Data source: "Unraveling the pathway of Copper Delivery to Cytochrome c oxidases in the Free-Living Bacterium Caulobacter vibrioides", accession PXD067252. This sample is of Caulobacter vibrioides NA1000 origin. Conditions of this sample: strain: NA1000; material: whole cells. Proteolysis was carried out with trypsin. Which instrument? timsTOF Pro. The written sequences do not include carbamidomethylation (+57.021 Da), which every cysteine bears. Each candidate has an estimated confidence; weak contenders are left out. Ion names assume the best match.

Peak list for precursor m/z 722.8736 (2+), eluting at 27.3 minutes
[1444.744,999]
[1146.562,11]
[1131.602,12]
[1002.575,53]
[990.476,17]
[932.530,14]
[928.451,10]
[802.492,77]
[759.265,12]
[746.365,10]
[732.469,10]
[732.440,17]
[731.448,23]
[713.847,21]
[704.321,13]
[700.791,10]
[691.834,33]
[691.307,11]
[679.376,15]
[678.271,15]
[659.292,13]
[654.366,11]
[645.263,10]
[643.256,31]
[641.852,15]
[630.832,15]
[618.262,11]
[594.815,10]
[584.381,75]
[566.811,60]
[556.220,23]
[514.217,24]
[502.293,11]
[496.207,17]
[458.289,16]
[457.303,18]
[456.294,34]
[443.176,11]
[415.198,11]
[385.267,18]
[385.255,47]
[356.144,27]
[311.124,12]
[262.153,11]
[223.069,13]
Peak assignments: int. PEE 356.144; y3 385.255; b4 443.176; y4 456.294; b5-18 496.207; b5 514.217; y5 584.381; y11^2 630.832; b6 643.256; y6 731.448; y7 802.492; y9 1002.575; y10 1131.602; prec 1444.744
Sequence: SPEEAEAFKAPIR (99%)
PTMs: none
Formula: C64H101N17O21
Error: -2.2 ppm
Explained intensity: 75%
Bond coverage: 9 of 12
Neutral mass: 1443.733 Da
Order not shown by the fragments: S1-P2, P11-R13